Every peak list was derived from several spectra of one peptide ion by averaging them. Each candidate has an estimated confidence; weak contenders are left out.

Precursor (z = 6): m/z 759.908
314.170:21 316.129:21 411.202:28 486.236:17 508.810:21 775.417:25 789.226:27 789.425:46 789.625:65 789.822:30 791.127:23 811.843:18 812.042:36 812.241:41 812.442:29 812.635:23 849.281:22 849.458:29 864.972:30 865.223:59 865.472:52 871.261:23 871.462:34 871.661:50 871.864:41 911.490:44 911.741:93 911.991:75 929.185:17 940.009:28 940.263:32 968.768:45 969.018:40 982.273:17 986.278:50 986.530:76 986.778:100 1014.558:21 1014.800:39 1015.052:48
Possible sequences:
#1 ALEWLADIWWDDKKHYNPSLKDRLTISKDTSKNQVVLK (confidence 60%)
#2 another sequence or form (confidence 40%)
Fragment assignments: y9^2 = 508.81, b3 +ALE = 314.17

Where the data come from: These are HCD spectra.